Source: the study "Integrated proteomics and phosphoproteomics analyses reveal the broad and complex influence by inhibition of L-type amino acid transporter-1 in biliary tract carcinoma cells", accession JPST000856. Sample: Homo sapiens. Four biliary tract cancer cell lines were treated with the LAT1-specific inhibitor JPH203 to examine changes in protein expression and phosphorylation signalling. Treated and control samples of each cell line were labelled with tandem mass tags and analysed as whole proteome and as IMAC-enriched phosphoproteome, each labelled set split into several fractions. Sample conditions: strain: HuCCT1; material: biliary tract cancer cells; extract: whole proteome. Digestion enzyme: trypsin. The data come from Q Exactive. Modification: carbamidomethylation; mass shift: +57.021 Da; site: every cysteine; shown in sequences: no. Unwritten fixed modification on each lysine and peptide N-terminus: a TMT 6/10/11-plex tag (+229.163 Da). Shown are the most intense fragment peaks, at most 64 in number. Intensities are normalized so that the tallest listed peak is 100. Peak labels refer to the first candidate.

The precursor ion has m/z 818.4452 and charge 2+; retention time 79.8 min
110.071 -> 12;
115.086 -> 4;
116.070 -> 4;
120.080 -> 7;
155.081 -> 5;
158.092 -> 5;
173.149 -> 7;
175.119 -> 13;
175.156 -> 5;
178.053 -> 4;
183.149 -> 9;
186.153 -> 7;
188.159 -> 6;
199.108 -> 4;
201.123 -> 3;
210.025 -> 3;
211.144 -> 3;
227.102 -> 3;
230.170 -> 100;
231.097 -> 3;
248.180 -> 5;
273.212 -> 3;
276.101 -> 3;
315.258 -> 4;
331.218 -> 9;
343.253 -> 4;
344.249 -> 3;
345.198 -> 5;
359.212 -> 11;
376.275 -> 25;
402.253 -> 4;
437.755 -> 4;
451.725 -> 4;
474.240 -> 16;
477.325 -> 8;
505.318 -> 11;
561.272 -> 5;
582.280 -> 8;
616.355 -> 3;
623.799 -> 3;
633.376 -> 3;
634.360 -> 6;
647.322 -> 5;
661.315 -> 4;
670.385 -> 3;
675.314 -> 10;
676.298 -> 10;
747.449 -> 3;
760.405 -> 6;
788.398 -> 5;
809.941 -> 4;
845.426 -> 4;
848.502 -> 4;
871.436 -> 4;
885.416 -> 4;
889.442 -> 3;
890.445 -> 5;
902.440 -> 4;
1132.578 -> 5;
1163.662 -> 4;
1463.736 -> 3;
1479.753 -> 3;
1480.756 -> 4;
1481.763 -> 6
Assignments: cleaved tag 230.170, y1 376.275, b2 474.240, b1 359.212, y2 505.318, b4 675.314, a1 331.218, a5 760.405, y3 634.360, b3 561.272, b5 788.398, a4 647.322, b6-H2O 871.436, y4 747.449, b6 889.442, y3-H2O 616.355
Possible sequences:
1) EDSNLTLQ[Deamidated]EK - 98%
Modifications: deamidation on Q8
Elemental formula: C64[13C]8H120N14[15N]2O26
Precursor error: -0.6 ppm
Matched intensity: 49%
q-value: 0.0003
Neutral mass: 1634.876 Da
Residues whose order the peaks leave open: none